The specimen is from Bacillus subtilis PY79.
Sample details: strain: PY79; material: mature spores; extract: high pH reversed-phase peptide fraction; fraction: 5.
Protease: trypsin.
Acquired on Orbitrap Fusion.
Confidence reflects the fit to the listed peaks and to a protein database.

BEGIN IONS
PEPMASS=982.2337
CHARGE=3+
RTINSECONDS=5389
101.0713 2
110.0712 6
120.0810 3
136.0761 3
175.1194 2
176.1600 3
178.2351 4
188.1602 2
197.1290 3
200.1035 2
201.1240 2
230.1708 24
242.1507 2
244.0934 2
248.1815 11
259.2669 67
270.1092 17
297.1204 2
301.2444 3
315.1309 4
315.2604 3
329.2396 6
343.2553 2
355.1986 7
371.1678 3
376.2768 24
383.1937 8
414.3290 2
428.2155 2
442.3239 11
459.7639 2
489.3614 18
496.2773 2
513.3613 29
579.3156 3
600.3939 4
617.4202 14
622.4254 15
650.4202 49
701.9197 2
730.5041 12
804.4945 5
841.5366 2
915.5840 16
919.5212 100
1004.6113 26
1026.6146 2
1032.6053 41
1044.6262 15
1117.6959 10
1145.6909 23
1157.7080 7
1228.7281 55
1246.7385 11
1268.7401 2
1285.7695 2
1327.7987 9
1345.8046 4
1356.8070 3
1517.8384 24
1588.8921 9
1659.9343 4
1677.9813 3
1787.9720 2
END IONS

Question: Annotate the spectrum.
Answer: 376.2768 is y1+ +K(+229.16), 489.3614 is y2+ +L, 617.4202 is y3+ +Q, 730.5041 is y4+ +L, 915.5840 is y6+ +GQ, 1044.6262 is y7+ +E, 1157.7080 is y8+ +I, 1285.7695 is y9+ +Q, 1356.8070 is y10+ +A, 329.2396 is b1+ +(+229.16)-V, 442.3239 is b2+ +L, 513.3613 is b3+ +A, 650.4202 is b4+ +H, 804.4945 is b6+ +PG, 919.5212 is b7+ +D, 1032.6053 is b8+ +I, 1145.6909 is b9+ +I, 1246.7385 is b10+ +T, 1345.8046 is b11+ +V, 701.9197 is b12++ +G, 1588.8921 is b14+ +DA, 1659.9343 is b15+ +A, 600.3939 is y3-NH3+, 841.5366 is y5-NH3+, 1026.6146 is y7-H2O+, 1268.7401 is y9-NH3+, 1228.7281 is b10-H2O+, 1327.7987 is b11-H2O+, 301.2444 is a1+, 414.3290 is a2+, 622.4254 is a4+, 1004.6113 is a8+, 1117.6959 is a9+, 200.1035 is internal AQ, 201.1240 is internal TV, 242.1507 is internal QI, 244.0934 is internal GDA, 270.1092 is internal PGD, 297.1204 is internal EGQ-H2O, 315.1309 is internal EGQ, 383.1937 is internal PGDI, 428.2155 is internal QIEG, 496.2773 is internal PGDII, 101.0713 is imm Q, 110.0712 is imm H, 230.1708 is intact tag

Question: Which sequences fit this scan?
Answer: (+229.16)-VLAHPGDIITVGDAAQIEGQLQLK(+229.16)
Confidence in the match: very strong

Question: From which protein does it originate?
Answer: Stage V sporulation protein AA (spoVAA, P40866), residues 13 to 36.

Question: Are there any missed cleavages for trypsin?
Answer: None were missed.